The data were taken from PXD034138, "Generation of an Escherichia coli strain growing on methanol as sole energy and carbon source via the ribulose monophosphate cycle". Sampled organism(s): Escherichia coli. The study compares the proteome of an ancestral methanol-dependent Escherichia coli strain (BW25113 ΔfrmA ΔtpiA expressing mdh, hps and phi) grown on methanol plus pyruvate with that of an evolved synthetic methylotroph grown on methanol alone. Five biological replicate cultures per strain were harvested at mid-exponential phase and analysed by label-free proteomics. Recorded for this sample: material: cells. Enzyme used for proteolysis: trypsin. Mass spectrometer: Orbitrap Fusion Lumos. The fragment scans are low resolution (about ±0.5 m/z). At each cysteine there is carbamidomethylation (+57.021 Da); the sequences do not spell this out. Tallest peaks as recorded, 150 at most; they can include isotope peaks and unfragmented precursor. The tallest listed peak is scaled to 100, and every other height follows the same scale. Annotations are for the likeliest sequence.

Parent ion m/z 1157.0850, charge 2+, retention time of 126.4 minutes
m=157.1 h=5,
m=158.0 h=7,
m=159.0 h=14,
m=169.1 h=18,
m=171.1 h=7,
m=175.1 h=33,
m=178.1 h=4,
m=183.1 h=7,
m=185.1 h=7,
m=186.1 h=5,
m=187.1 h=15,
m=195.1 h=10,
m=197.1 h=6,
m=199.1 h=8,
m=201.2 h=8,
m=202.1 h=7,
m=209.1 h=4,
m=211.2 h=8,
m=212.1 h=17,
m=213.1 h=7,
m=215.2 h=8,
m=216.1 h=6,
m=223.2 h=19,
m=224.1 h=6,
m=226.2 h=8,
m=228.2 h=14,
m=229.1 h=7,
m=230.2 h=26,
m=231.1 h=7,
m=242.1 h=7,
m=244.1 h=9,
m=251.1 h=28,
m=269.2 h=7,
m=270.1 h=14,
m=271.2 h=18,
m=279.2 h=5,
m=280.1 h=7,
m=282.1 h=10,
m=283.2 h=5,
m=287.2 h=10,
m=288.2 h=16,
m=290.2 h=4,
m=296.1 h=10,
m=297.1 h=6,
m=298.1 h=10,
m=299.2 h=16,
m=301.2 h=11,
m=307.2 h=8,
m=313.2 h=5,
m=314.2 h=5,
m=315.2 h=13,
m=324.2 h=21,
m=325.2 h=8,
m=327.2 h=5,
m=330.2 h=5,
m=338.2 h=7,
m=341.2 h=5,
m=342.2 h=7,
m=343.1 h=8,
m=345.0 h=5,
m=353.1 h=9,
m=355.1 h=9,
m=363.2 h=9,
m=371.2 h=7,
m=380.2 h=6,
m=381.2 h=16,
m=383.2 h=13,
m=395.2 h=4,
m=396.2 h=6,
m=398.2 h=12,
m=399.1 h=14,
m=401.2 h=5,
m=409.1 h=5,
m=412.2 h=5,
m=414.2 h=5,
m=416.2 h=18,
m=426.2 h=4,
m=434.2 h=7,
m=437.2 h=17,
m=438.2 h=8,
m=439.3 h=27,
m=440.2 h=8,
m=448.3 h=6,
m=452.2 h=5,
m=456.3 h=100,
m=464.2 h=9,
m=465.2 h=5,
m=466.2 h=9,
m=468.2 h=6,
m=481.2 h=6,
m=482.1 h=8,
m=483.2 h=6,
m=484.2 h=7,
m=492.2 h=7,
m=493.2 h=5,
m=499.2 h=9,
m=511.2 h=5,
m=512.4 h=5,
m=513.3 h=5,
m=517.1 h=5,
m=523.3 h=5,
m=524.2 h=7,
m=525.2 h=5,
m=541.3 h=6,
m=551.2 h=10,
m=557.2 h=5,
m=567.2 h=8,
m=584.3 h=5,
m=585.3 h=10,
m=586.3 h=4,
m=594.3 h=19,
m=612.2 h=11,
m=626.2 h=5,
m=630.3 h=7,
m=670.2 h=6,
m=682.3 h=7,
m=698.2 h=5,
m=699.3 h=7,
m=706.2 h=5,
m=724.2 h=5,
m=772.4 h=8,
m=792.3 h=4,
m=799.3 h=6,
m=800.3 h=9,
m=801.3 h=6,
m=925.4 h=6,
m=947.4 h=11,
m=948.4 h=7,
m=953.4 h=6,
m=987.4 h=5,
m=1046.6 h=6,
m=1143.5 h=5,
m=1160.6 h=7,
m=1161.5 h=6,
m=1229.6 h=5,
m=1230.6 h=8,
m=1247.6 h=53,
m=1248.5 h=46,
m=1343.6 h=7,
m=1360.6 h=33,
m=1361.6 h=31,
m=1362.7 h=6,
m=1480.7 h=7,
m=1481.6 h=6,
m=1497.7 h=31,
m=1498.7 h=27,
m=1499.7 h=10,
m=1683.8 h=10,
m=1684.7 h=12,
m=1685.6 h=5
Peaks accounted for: y1 +R 175.1 | y2 +L 288.2 | y4 +PA 456.3 | y5 +E 585.3 | y6 +N 699.3 | y7 +T 800.3 | y8 +F 947.4 | y9 +V 1046.6 | y10 +N 1160.6 | y11 +S 1247.6 | y12 +I 1360.6 | y13 +H 1497.7 | y14 +W 1683.8 | b2 +TQ 230.2 | b3 +G 287.2 | b4 +E 416.2 | b5 +T 517.1 | b6 +L 630.3 | b8 +WH 953.4 | y1-18 157.1 | y1-17 158.0 | y2-17 271.2 | y3-18 341.2 | y3-17 342.2 | y4-17 439.3 | y6-17 682.3 | y10-17 1143.5 | y11-18 1229.6 | y11-17 1230.6 | b2-18 212.1 | b3-18 269.2 | b4-18 398.2 | b4-17 399.1 | b5-18 499.2 | b6-18 612.2 | b7-17 799.3 | a8 925.4 | b3-17 or y2-18 270.1 | W immonium 159.0 | y4-17 M+1 440.2 | y5 M+1 586.3 | y7 M+1 801.3 | y8 M+1 948.4 | y10 M+1 1161.5 | y11 M+1 1248.5 | y12 M+1 1361.6 | y13 M+1 1498.7 | y14 M+1 1684.7
Matches:
#1 TQGETLWHISNVFTNEPALR [0.99]
Chemical formula: C103H157N29O32 | Precursor mass error: +0.2 ppm | Share of listed intensity explained: 49% | Bonds covered: 17 of 19 | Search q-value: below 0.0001 | Species: Escherichia coli